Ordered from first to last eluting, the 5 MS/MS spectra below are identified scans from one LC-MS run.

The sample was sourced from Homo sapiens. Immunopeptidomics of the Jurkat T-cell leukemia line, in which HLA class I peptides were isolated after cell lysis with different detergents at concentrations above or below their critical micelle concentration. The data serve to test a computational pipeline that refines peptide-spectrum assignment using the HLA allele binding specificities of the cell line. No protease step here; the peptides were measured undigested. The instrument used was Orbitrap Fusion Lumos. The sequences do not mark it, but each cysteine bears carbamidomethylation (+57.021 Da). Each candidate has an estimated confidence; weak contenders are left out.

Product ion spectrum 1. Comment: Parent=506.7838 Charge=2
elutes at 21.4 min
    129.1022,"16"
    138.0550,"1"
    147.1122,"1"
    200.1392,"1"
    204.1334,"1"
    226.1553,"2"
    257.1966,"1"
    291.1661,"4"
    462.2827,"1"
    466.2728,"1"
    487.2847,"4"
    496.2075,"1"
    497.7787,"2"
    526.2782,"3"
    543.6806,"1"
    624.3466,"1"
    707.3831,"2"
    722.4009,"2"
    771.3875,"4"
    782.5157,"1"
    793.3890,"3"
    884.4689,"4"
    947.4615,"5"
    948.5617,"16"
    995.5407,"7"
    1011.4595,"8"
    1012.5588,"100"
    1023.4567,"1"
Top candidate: KIM(+15.99)HPVSGK
Reliability: 0.90
PTMs: oxidation on M3 | Protein match: ADP-ribose pyrophosphatase, mitochondrial (NUDT9, Q9BW91) | Residues: 186-194 | Organism: Homo sapiens | Measured neutral mass: 1011.553 Da | Stretches of unproven order: P5-V6
Peak annotations: {"129.1022": "y1-18", "147.1122": "y1", "204.1334": "y2", "291.1661": "y3", "462.2827": "b4-64", "487.2847": "y5", "497.7787": "prec-18^2", "526.2782": "b4", "624.3466": "y6", "707.3831": "y7-64", "722.4009": "b6", "771.3875": "y7", "884.4689": "y8", "1012.5588": "prec"}

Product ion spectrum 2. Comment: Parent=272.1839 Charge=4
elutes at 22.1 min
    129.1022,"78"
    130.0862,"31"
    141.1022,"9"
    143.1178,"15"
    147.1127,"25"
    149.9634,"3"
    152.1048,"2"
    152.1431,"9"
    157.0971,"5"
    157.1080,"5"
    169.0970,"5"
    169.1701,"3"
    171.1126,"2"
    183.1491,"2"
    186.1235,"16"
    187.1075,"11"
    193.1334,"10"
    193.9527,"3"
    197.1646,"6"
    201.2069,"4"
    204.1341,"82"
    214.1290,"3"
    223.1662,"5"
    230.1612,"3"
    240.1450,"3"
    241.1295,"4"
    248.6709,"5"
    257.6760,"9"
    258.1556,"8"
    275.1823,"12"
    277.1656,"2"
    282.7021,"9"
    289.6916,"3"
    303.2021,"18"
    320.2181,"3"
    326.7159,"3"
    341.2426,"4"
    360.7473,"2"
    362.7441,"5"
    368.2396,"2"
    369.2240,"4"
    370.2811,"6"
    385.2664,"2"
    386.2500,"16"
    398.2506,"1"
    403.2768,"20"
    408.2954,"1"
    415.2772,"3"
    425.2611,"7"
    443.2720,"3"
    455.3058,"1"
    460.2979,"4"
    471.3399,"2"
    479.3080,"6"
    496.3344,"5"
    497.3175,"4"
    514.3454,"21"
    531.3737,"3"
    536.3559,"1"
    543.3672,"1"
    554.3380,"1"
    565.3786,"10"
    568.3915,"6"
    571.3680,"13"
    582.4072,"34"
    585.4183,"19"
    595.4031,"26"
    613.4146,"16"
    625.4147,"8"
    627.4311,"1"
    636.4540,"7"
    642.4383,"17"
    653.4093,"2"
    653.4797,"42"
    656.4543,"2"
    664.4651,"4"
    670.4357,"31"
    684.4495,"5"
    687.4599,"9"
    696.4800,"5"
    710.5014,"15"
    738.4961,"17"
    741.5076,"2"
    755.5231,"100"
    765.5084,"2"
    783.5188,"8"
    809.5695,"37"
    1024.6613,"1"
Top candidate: RTKKVGIVGK
Reliability: 0.99
PTMs: none | Protein match: Large ribosomal subunit protein eL43 (RPL37A, P61513) | Residues: 4-13 | Organism: Homo sapiens | Measured neutral mass: 1084.706 Da | Stretches of unproven order: R1-T2
Peak annotations: {"129.1022": "y1-18", "130.0862": "y1-17", "147.1127": "y1", "152.1048": "y3^2", "186.1235": "y2-18", "187.1075": "y2-17", "204.1341": "y2", "230.1612": "a2", "240.1450": "b2-18", "241.1295": "b2-17", "248.6709": "b4-18^2", "257.6760": "b4^2", "258.1556": "b2", "303.2021": "y3", "326.7159": "b6-18^2", "368.2396": "b3-18", "369.2240": "b3-17", "386.2500": "b3", "496.3344": "b4-18", "497.3175": "b4-17", "514.3454": "b4", "585.4183": "a5", "595.4031": "b5-18", "613.4146": "b5", "642.4383": "a6", "653.4093": "b6-17", "670.4357": "b6", "755.5231": "a7", "765.5084": "b7-18", "783.5188": "b7"}

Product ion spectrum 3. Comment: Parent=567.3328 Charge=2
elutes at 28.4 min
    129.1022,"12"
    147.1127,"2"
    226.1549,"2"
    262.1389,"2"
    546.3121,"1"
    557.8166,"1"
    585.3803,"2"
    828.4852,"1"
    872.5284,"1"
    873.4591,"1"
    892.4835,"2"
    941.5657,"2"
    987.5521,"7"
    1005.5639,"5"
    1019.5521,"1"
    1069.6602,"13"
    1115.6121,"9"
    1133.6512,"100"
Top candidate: KLM(+15.99)KEILDK
Reliability: 0.90
PTMs: oxidation on M3 | Measured neutral mass: 1132.651 Da | Stretches of unproven order: M3-L7
Peak annotations: {"129.1022": "y1-18", "147.1127": "y1", "262.1389": "y2", "828.4852": "y7-64", "872.5284": "b7", "892.4835": "y7", "941.5657": "y8-64", "987.5521": "b8", "1005.5639": "y8", "1133.6512": "prec"}

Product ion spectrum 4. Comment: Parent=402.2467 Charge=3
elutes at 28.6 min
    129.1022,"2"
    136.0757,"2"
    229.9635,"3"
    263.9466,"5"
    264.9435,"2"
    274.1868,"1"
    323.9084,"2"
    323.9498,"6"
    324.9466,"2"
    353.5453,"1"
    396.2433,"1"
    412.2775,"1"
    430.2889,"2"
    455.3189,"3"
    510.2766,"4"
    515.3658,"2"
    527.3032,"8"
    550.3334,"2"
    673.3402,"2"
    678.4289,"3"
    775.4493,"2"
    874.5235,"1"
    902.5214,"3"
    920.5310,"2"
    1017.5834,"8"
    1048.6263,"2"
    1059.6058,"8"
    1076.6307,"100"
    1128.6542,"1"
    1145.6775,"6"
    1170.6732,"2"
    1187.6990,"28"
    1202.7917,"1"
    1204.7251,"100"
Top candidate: RVRDYLVRK
Reliability: 0.90
PTMs: none | Protein match: GTP-binding protein 1 (GTPBP1, O00178) | Residues: 143-151 | Organism: Homo sapiens | Measured neutral mass: 1203.718 Da | Stretches of unproven order: V2-R3, L6-V7, R8-K9
Peak annotations: {"129.1022": "y1-18", "136.0757": "Imm-Y", "396.2433": "prec-18^3", "412.2775": "b3", "510.2766": "b4-17", "515.3658": "y4", "527.3032": "b4", "673.3402": "b5-17", "678.4289": "y5", "775.4493": "y6-18", "874.5235": "a7", "902.5214": "b7", "1048.6263": "y8", "1204.7251": "prec"}

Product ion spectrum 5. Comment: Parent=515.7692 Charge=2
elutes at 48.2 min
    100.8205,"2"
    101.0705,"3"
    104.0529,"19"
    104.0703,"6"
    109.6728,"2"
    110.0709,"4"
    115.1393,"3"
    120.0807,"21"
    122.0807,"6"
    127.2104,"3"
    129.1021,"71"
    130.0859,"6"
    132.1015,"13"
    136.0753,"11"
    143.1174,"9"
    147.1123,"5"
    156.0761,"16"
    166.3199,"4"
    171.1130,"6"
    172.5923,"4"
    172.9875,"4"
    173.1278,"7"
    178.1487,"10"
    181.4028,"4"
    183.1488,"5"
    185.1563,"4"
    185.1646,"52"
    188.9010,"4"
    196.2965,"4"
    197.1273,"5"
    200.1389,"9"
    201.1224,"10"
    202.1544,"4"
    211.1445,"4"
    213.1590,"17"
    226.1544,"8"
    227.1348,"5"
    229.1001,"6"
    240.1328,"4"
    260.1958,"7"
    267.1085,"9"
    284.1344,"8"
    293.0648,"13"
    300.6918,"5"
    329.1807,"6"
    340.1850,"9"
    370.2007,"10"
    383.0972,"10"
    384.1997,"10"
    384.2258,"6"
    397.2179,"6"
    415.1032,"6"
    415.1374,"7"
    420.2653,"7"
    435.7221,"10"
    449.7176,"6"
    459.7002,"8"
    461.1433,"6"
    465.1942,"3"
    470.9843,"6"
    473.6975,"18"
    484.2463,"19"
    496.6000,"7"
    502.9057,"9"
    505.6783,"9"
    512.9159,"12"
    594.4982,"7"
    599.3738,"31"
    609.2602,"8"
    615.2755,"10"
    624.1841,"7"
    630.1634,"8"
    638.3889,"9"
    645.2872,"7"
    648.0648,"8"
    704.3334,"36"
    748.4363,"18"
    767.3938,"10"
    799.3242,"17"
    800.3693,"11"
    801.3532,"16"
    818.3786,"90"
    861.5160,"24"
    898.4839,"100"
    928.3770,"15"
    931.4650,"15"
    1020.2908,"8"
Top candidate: VLNGYSLQH
Reliability: 0.99
PTMs: none | Protein match: Chromodomain-helicase-DNA-binding protein 4 (CHD4, Q14839) | Residues: 888-896 | Organism: Homo sapiens | Measured neutral mass: 1029.524 Da | Stretches of unproven order: none
Peak annotations: {"101.0705": "Imm-Q", "110.0709": "Imm-H", "136.0753": "Imm-Y", "156.0761": "y1", "185.1646": "a2", "213.1590": "b2", "267.1085": "y2-17", "284.1344": "y2", "329.1807": "int SLQ", "384.2258": "b4", "397.2179": "y3", "484.2463": "y4", "704.3334": "y6", "800.3693": "y7-18", "801.3532": "y7-17", "818.3786": "y7", "931.4650": "y8"}